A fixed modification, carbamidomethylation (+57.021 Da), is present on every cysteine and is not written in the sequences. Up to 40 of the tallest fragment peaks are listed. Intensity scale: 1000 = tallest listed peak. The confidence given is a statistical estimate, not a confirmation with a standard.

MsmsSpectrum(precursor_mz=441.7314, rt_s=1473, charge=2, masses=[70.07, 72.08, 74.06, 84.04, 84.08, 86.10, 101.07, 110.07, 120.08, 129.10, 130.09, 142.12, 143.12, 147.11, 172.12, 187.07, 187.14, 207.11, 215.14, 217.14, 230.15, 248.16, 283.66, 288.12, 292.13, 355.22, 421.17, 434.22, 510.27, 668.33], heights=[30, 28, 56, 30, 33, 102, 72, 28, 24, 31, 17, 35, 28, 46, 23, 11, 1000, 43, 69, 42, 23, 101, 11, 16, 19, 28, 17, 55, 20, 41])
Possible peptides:
- TISFGETK [confident, 98%]
Chemical formula: C39H63N9O14; Calculated mass: 881.4494 Da; Intensity explained: 81%; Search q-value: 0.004; Observed mass: 881.448 Da
Fragment ions: a1 (74.06), Imm-E-H2O (84.04), Imm-K-NH3 (84.08), Imm-L/I (86.10), Imm-F (120.08), y1-H2O (129.10), y1-NH3 (130.09), y1 (147.11), int. GE (187.07), a2 (187.14), b2 (215.14), y2-H2O (230.15), y2 (248.16), int. GET (288.12), int. SFG (292.13), int. SFGE (421.17), y4 (434.22), y6 (668.33)

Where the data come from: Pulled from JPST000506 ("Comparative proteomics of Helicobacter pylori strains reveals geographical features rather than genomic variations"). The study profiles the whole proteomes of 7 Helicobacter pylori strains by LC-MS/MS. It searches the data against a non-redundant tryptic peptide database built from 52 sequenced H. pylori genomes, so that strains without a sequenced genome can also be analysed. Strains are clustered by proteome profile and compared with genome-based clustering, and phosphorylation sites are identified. Conditions of this sample: organism: Helicobacter pylori. The sample was digested using trypsin.